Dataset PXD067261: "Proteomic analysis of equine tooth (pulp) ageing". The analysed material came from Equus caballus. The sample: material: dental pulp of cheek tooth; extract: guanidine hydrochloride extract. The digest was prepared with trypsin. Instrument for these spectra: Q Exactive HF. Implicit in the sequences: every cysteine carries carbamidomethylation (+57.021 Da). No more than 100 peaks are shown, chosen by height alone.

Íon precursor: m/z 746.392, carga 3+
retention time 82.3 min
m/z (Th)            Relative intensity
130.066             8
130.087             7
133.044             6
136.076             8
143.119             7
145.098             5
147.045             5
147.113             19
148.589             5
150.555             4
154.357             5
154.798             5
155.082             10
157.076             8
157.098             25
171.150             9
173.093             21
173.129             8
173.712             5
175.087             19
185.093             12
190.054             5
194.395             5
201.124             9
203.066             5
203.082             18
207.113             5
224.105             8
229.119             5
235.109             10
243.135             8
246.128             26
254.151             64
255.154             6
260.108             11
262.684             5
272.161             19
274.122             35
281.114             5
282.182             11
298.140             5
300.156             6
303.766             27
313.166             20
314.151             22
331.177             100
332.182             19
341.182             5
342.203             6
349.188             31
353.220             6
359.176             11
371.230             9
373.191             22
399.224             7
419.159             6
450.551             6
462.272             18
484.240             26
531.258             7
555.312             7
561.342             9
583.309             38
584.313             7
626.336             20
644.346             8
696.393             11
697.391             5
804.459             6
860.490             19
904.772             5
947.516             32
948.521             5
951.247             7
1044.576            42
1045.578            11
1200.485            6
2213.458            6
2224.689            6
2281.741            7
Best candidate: ATVVCLISDFSPSGLEVIW[Oxidation]K
Estimated probability: 0.90
Modified residues: oxidation on W19
Elemental formula: C102H161N23O31S
Monoisotopic mass: 2236.1450 Da
Bond coverage: 12 of 19
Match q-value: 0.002
Neutral mass: 2236.154 Da
Residues the ladder does not order: A1-T2, I7-S11, G14-E16
Peak annotations:
m/z 147.113: y1
m/z 349.188: y2
m/z 462.272: y3
m/z 561.342: y4
m/z 860.490: y7
m/z 947.516: y8
m/z 1044.576: y9
m/z 173.093: b2
m/z 272.161: b3
m/z 371.230: b4
m/z 531.258: b5
m/z 644.346: b6
m/z 130.087: y1-NH3
m/z 331.177: y2-H2O
m/z 155.082: b2-H2O
m/z 254.151: b3-H2O
m/z 353.220: b4-H2O
m/z 626.336: b6-H2O
m/z 145.098: a2
m/z 300.156: int(GLE)
m/z 342.203: int(LEV)
m/z 359.176: int(VVC)
m/z 373.191: int(VCL)
m/z 399.224: int(GLEV)
m/z 484.240: int(PSGLE)
m/z 583.309: int(PSGLEV)
m/z 133.044: Imm-C(cam)
m/z 255.154: b3-H2O 13C
m/z 332.182: y2-H2O 13C
m/z 584.313: int(PSGLEV) 13C
m/z 948.521: y8 13C
m/z 1045.578: y9 13C